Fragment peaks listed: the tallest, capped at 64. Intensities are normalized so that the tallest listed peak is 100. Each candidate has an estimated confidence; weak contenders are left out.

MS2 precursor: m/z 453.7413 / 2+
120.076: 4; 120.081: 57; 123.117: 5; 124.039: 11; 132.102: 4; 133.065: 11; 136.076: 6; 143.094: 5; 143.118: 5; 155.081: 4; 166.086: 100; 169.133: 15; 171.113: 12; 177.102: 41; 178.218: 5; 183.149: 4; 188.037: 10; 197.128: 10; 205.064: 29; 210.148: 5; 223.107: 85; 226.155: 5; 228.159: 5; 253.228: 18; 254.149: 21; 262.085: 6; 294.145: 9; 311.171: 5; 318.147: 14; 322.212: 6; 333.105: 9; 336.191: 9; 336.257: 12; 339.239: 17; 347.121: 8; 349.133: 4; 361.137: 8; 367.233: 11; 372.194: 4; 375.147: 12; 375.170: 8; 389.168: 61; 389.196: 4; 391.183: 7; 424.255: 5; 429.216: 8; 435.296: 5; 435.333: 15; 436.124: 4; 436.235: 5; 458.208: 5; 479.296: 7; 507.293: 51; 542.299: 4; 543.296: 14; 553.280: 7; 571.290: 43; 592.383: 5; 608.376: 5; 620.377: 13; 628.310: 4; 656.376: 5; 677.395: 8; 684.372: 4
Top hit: GM[Oxidation]IGPVIGF
ID confidence: 99%
Next best: nothing close
Theoretical neutral mass: 905.4681 Da; Explained intensity: 53%; Cleavages seen: 6 of 8; Protein: Solute carrier organic anion transporter family member 1B3 (SLCO1B3, Q9NPD5); Protein's organism: Homo sapiens
Fragment matches:
* 120.08 = imm(F)
* 166.09 = y_1
* 205.06 = b_2
* 223.11 = y_2
* 254.15 = b_3-CH4SO
* 311.17 = b_4-CH4SO
* 318.15 = b_3
* 336.19 = y_3
* 367.23 = internal IGPV
* 375.17 = b_4
* 507.29 = b_6-CH4SO
* 543.30 = a_6
* 553.28 = b_6-H2O
* 571.29 = b_6
* 620.38 = b_7-CH4SO
* 656.38 = a_7
* 677.40 = b_8-CH4SO
* 684.37 = b_7

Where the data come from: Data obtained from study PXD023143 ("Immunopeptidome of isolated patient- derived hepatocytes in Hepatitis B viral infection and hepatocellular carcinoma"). The analysed material came from Homo sapiens. Sample details: extract: HLA-I bound peptides (immunoprecipitation). Protease: none. Instrument: Orbitrap Fusion Lumos (fragmentation by HCD).